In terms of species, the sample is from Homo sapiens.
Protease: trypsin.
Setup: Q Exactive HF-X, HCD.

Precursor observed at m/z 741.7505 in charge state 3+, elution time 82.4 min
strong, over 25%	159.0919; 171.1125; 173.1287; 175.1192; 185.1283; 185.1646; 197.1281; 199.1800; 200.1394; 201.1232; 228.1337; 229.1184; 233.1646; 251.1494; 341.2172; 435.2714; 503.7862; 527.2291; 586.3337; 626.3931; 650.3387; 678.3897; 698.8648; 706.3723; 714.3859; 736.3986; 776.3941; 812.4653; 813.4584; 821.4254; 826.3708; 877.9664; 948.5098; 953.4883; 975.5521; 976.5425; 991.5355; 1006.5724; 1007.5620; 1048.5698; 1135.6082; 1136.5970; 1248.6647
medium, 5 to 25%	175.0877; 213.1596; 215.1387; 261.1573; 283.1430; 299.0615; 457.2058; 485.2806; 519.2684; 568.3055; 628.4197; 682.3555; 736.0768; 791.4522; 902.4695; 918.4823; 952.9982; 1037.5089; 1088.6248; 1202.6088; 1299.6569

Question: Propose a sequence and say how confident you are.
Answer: KLNLLTEYIEGGTLKDFLR, firm

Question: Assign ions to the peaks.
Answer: 175.1192 y1 | 1135.6082 y10 | 1006.5724 y9 | 975.5521 b8 | 991.5355 y17 2+ | 341.2172 internal-LNL | 821.4254 y14 2+ | 503.7862 y9 2+ | 435.2714 y3 | 678.3897 y5 | 706.3723 y12 2+ | 877.9664 y15 2+ | 1088.6248 b9 | 568.3055 y10 2+ | 736.0768 parent-NH3 3+